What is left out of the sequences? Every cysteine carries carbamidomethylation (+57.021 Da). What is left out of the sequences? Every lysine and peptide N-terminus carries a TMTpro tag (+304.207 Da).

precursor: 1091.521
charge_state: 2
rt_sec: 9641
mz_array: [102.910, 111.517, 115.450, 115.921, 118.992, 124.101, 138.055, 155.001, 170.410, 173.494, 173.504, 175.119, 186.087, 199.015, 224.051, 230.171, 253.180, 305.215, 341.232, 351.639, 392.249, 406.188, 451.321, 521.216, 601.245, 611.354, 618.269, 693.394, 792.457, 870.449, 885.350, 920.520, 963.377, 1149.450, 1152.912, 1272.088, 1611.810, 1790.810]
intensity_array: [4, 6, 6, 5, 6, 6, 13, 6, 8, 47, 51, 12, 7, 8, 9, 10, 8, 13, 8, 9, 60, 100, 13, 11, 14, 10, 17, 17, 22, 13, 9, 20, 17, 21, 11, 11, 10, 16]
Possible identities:
1) SPFGVQIGEACNPN[Deamidated]ACR [99%]
Modified residues: deamidation on N14; Calculated monoisotopic mass: 2181.0268 Da; Cleavages seen: 10 of 16; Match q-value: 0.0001; Organism: Mus musculus; Measured neutral mass: 2181.027 Da; Residues whose order the peaks leave open: P2-G4, G8-E9, A10-N12, A15-C16
Peak labels:
406.188,y3
392.249,b1
792.457,b5
1149.450,y10
920.520,b6
618.269,y5
963.377,y8
693.394,b4
1790.810,y16
601.245,y5-NH3
305.215,tag ion
175.119,y1
521.216,y4

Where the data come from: Sample source (organism): Mus musculus. The digesting enzyme was trypsin. These are HCD spectra acquired on Orbitrap Fusion.